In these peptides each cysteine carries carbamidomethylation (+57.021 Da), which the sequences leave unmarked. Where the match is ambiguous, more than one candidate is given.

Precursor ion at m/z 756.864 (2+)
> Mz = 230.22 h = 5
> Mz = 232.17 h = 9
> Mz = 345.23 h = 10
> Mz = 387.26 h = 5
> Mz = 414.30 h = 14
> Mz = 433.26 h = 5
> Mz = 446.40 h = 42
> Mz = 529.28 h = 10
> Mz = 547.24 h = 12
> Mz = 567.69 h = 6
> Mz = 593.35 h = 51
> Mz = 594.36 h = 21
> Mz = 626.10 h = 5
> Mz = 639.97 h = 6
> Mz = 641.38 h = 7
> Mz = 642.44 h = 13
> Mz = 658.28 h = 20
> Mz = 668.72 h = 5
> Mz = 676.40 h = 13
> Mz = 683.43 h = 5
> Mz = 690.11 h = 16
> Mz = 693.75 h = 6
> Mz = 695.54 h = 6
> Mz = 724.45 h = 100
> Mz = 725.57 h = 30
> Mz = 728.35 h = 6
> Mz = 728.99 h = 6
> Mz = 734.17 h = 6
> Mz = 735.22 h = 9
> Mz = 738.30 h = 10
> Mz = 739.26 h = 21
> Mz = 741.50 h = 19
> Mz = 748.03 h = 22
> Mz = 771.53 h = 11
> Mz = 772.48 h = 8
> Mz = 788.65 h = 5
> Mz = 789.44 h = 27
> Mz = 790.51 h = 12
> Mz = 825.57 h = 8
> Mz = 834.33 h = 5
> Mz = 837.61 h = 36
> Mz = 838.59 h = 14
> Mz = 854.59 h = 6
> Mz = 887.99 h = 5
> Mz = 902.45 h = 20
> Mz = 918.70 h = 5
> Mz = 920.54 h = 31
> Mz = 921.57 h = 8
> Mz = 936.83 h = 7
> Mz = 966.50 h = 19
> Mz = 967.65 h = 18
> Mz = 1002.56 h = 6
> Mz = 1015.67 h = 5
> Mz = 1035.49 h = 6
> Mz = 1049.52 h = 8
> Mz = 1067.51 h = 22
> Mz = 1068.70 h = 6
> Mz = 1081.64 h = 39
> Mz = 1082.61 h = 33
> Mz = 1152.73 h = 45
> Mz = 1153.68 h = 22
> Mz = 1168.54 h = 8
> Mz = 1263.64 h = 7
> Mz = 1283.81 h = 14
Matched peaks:
* 232.17 = y2
* 345.23 = y3
* 446.40 = y4
* 593.35 = y5
* 724.45 = y6
* 837.61 = y7
* 966.50 = y8
* 1081.64 = y9
* 1152.73 = y10
* 1283.81 = y11
* 642.44 = y11^2
* 230.22 = b3
* 547.24 = b6
* 676.40 = b7
* 789.44 = b8
* 920.54 = b9
* 1067.51 = b10
* 1168.54 = b11
* 414.30 = b5-H2O
* 529.28 = b6-H2O
* 658.28 = b7-H2O
* 771.53 = b8-H2O
* 902.45 = b9-H2O
* 1049.52 = b10-H2O
* 1263.64 = b12-H2O
* 748.03 = precursor-H2O^2
* 594.36 = y5 M+1
* 725.57 = y6 M+1
* 790.51 = b8 M+1
* 838.59 = y7 M+1
* 921.57 = b9 M+1
* 1068.70 = b10 M+1
* 1082.61 = y9 M+1
* 1153.68 = y10 M+1
Peptide: TGAMADEIMFTLGR - 0.99
Molecular formula: C64H105N17O21S2
Bond coverage: 10 of 13
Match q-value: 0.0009
Protein's organism: Acanthamoeba castellanii
Measured neutral mass: 1511.713 Da
Stretches of unproven order: T1-A3, G13-R14

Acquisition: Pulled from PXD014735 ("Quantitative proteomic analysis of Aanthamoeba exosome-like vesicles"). The biological source of the sample is Acanthamoeba castellanii. Conditions of this sample: strain: ATCC 30010; material: extracellular vesicles from culture supernatant; medium: PYG medium (proteose peptone yeast extract glucose); extract: exosome-like vesicle protein, trypsin digest, desalted. Proteins were subjected to digestion with trypsin. Tandem mass spectra were obtained on LTQ Orbitrap by means of CID fragmentation. Expect fragment mass errors of up to 0.5 m/z.